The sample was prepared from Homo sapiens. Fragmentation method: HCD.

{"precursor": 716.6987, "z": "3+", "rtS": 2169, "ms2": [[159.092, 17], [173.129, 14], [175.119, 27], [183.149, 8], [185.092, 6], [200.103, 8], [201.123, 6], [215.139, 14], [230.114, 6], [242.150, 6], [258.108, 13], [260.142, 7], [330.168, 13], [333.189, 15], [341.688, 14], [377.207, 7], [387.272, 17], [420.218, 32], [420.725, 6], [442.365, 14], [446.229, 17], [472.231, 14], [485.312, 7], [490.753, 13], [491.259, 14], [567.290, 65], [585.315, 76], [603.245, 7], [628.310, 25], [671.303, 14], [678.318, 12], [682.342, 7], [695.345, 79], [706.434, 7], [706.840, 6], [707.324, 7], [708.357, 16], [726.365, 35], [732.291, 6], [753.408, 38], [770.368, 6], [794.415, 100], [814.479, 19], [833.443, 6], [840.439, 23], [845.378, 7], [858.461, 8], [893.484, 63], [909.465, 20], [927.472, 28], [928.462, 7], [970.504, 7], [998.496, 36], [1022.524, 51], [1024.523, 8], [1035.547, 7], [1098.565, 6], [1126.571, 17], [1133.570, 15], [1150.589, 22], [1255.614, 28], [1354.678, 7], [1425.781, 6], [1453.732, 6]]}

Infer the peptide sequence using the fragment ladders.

In neutral form, the 3+ precursor at m/z 716.6987 has a mass of 2147.074 Da.

y series | from C-terminus | start H2O + H+ (19.018):
y1 175.119: +156.101 = R
y3 333.189: +158.070 = a mass that would fit A + S, or G + T
y4 420.218: +87.029 = S
y5 567.290: +147.072 = F
y6 695.345: +128.055 = Q
y7 794.415: +99.070 = V
y8 893.484: +99.069 = V
y9 1022.524: +129.040 = E
y10 1150.589: +128.065 = Q
Final y -> MH+: 997.49 = a gap, not read here

b series (read from the N-terminus; start 1.007, a proton):
b(n) 472.231: +471.224 = a gap, not read here
b(n) 585.315: +113.084 = L/I
b(n) 753.408: +168.093 = a mass that would fit A + P
b(n) 840.439: +87.031 = S
b(n) 927.472: +87.033 = S
b(n) 998.496: +71.024 = A
b(n) 1126.571: +128.075 = Q
b(n) 1255.614: +129.043 = E
b(n) 1354.678: +99.064 = V
b(n) 1453.732: +99.054 = V

Result: [471.224 Da]L[168.093 Da]SSAQEVVQFS[158.070 Da]R, incomplete where a mass is shown. Read L as L or I.

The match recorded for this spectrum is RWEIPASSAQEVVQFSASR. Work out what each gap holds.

RWE accounts for the 471.224 gap (calc. 471.223).
PA accounts for the 168.093 gap (calc. 168.090).
AS accounts for the 158.070 gap (calc. 158.069).
Calculated mass 2147.076 Da; observed 2147.074 Da.

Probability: 0.99
Ions assigned:
y1 175.119
y3 333.189
y4 420.218
y5 567.290
y6 695.345
y7 794.415
y8 893.484
y9 1022.524
y10 1150.589
b3 472.231
b4 585.315
b5++ 341.688
b6 753.408
b6++ 377.207
b7 840.439
b7++ 420.725
b8 927.472
b9 998.496
b10 1126.571
b11 1255.614
b11++ 628.310
b12 1354.678
b13 1453.732
y6-NH3 678.318
y10-NH3 1133.570
b8-H2O 909.465
b9-H2O++ 490.753
a10 1098.565
int AQ 200.103
int QE-CO 230.114
int QE 258.108
W immonium 159.092
b9-H2O++ M+1 491.259